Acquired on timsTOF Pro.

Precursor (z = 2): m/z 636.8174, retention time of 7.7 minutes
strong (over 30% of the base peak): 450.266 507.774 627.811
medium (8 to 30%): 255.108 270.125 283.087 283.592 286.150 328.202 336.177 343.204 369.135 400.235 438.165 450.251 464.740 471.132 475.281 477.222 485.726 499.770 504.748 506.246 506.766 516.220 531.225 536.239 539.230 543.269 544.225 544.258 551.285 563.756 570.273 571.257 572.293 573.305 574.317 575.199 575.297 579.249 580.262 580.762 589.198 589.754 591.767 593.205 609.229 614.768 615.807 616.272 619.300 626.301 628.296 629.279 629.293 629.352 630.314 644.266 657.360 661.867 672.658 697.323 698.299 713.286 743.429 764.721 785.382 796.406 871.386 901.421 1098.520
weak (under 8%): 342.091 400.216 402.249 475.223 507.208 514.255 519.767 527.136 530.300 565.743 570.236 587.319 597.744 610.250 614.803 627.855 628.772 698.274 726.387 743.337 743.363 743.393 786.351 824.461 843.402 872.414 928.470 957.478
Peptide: EEDRNVQVQR
Confidence: 99%
Precursor error: -1.2 ppm
Share of listed intensity explained: 32%
Bond coverage: 9 of 9
Neutral mass: 1271.620 Da
Peaks accounted for:
286.150 → y2-NH3
402.249 → y3
450.266 → y7++
477.222 → b8-NH3++
485.726 → b8++
507.774 → y8++
530.300 → y4
572.293 → y9++
616.272 → a5
627.811 → prec-H2O++
628.296 → prec-NH3++
644.266 → b5
726.387 → y6-NH3
743.337 → b6
743.429 → y6
843.402 → a7
871.386 → b7
1098.520 → b9